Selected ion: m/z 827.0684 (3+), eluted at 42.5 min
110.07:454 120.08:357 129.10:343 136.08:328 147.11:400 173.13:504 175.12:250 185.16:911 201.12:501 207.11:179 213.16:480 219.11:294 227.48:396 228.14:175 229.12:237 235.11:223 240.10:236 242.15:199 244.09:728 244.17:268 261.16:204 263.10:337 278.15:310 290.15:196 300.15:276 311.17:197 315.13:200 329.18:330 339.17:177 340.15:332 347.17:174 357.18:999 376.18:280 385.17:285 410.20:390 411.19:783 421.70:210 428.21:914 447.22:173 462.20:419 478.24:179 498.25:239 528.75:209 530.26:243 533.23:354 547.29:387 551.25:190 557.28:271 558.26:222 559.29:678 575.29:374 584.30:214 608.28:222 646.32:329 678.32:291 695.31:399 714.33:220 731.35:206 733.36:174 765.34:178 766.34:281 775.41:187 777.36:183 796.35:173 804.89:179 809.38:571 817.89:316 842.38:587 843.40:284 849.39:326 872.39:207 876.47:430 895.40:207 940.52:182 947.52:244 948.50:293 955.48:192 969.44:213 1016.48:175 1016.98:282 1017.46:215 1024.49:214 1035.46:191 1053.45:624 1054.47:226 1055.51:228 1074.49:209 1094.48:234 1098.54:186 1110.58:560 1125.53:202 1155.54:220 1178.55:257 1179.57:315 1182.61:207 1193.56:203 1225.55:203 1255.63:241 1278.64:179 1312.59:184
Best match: VIPATDLSEQISTAGTEASGTGN[+0.9840]MK
Certainty: high, 85%
PTMs: deamidation on N23; Monoisotopic mass: 2478.1796 Da; Cleavages seen: 12 of 24; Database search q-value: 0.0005; Observed mass: 2478.183 Da
Peak identities:
| m/z | ion |
|---|---|
| 147.11 | y1 |
| 185.16 | a2 |
| 213.16 | b2 |
| 278.15 | y2 |
| 533.23 | y5-H2O |
| 551.25 | y5 |
| 608.28 | y6 |
| 695.31 | y7 |
| 766.34 | y8 |
| 777.36 | y16^2 |
| 895.40 | y9 |
| 1035.46 | y11-H2O |
| 1053.45 | y11 |
| 1125.53 | y23-NH3^2 |
| 1225.55 | y13 |
| 1312.59 | y14 |

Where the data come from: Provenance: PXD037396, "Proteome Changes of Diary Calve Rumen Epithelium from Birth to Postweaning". The specimen is from Bos taurus. The sample: strain: Holstein; material: rumen epithelium. The protease here was trypsin. The spectra come from Q Exactive HF, and fragmentation was by HCD.